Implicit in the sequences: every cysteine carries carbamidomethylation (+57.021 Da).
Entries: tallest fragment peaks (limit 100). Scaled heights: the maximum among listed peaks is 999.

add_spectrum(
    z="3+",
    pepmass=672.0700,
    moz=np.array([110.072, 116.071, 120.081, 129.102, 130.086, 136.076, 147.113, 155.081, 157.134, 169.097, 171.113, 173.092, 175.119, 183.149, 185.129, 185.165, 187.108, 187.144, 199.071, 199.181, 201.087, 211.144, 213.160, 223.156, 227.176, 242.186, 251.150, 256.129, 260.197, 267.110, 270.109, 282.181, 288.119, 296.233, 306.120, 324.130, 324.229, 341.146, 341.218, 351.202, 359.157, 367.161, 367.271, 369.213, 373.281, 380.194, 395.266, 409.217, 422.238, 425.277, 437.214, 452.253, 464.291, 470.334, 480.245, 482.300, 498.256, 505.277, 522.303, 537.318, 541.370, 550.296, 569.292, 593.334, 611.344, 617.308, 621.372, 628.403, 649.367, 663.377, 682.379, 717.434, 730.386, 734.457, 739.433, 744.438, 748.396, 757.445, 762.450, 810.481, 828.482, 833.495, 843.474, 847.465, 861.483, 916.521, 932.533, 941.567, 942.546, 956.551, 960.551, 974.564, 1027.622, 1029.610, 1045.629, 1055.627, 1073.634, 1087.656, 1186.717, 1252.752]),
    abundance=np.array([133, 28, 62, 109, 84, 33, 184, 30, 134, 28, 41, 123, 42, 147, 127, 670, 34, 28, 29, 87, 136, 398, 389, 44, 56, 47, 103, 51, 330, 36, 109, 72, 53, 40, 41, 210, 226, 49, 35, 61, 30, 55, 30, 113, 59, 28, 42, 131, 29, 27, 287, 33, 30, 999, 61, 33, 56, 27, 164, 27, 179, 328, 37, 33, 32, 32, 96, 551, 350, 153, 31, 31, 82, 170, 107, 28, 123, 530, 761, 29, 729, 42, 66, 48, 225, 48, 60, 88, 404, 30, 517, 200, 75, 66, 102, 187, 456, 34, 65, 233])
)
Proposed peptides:
1) VLIGEHLPTLLAESAPLIK: 0.99
Molecular formula: C94H160N22O26
Calculated mass: 2013.1874 Da
Error: +0.4 ppm
Bond coverage: 13 of 18
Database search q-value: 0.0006
Measured neutral mass: 2013.188 Da
Annotation: 470.334 y4, 762.450 b7, 828.482 y8, 185.165 a2, 628.403 y6, 757.445 y7, 960.551 b9, 1073.634 b10, 942.546 b9-H2O, 211.144 internal LP, 213.160 b2, 649.367 b6, 260.197 y2, 437.214 internal IGEH, 1252.752 y12, 324.229 internal PLI, 324.130 internal GEH, 1055.627 b10-H2O, 147.113 y1, 541.370 y5, 734.457 a7, 183.149 internal LP-CO, 201.087 internal AE, 157.134 internal LA-CO, 110.072 imm(H), 185.129 internal LA, 173.092 internal AE-CO, 369.213 internal SAPL, 129.102 y1-H2O, 270.109 internal AES-H2O, 739.433 y7-H2O, 251.150 internal HL, 621.372 a6, 941.567 y9, 199.181 internal LI-CO, 130.086 y1-NH3, 282.181 internal APL, 1186.717 b11, 373.281 y3, 227.176 internal LI, 288.119 internal AES, 256.129 internal SAP, 242.186 y2-H2O, 223.156 internal HL-CO, 395.266 internal APLI, 306.120 internal GEH-H2O, 171.113 internal IG, 267.110 internal EH, 359.157 internal AESA, 380.194 internal EHL, 744.438 b7-H2O, 187.144 y3²⁺, 169.097 internal AP, 537.318 b10²⁺, 425.277 internal LPTL

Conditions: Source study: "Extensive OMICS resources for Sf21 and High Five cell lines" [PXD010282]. The study covers Spodoptera frugiperda and Trichoplusia ni. Recorded for this sample: strain: Sf21; material: cells; extract: tryptic peptides, high pH reversed-phase prefractionated; method: MaxQuant Andromeda peak list, HCD FTMS. The enzyme used for digestion was trypsin. Fragments with a clear isotope pattern were recalculated as singly charged ions.